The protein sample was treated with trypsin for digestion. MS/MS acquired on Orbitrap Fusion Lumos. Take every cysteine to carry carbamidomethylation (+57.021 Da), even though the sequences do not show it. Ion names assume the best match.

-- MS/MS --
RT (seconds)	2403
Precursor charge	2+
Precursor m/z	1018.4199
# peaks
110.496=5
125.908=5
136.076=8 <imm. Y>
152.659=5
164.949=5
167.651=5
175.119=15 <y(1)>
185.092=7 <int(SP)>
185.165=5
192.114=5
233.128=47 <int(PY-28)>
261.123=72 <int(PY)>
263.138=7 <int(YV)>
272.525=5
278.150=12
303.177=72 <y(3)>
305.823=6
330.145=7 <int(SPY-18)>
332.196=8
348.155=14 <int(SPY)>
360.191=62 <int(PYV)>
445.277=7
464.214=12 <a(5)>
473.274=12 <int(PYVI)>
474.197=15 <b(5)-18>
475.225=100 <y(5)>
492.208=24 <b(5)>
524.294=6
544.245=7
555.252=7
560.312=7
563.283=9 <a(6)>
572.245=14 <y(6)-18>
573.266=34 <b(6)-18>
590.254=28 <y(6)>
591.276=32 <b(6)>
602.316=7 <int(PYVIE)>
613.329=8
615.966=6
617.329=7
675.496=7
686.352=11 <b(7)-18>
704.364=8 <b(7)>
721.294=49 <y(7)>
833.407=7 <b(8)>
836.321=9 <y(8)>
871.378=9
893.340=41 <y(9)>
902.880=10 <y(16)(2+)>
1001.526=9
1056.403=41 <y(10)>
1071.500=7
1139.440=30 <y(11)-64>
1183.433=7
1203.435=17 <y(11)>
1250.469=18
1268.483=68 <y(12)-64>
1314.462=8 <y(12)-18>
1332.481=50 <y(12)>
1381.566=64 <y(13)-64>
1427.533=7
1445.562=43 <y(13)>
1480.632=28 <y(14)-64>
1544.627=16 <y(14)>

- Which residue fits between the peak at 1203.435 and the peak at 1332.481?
  It works out to 129.046, which fits glutamate (E) (residue mass 129.043).

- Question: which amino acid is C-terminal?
  R, arginine.

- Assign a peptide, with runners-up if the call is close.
  SGSPYVIEM(ox)YGDMN(deam)GDGAR 99%

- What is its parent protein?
  Cell envelope biogenesis protein OmpA (CTM62_09110, A0A2D3L8F9), residues 896 to 914; the same sequence is also encoded elsewhere (other genes: 12).